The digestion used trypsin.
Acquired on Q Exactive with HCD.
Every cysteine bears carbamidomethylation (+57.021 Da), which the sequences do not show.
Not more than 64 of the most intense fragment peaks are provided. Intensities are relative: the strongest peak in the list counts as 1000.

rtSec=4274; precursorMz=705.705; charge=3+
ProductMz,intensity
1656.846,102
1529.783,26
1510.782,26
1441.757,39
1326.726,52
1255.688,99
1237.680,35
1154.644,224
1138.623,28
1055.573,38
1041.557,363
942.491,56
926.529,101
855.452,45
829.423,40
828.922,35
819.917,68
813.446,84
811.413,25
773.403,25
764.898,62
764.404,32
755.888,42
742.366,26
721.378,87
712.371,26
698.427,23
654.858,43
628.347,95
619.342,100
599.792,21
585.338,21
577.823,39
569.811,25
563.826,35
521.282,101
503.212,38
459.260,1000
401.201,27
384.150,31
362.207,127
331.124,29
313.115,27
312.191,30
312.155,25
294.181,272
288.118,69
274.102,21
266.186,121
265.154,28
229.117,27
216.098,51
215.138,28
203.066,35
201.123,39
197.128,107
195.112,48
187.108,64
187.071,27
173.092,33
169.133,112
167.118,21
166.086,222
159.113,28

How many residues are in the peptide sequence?
Number of residues: 19.

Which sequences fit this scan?
VSLERLDLDLTADSQPPVF [confident]

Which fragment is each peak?
y1 166.086 | y2 265.154 | y3 362.207 | y4 459.260 | b2 187.108 | b5 585.338 | b6 698.427 | b7 813.446 | b8 926.529 | b9 1041.557 | b9^2 521.282 | b10 1154.644 | b10^2 577.823 | b11 1255.688 | b11^2 628.347 | b12 1326.726 | b13 1441.757 | b13^2 721.378 | b14^2 764.898 | b15 1656.846 | b15^2 828.922 | b11-H2O 1237.680 | b11-H2O^2 619.342 | b12-H2O^2 654.858 | b13-H2O^2 712.371 | b14-H2O 1510.782 | b14-H2O^2 755.888 | b15-H2O^2 819.917 | a2 159.113 | PP-CO internal 167.118 | PV-CO internal 169.133 | TA internal 173.092 | AD internal 187.071 | PP internal 195.112 | PV internal 197.128 | SL internal 201.123 | DS internal 203.066 | LT internal 215.138 | SQ internal 216.098 | LD internal 229.117 | ADS internal 274.102 | TAD internal 288.118 | PPV internal 294.181 | DSQ-H2O internal 313.115 | DSQ internal 331.124 | DLTA internal 401.201 | b15^2 13C 829.423

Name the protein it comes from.
Transcription intermediary factor 1-beta (TRIM28, Q13263), residues 488 to 506.

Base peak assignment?
The identity of the m/z 459.260 peak is y4: the last 4 residues (PPVF), charge 1+.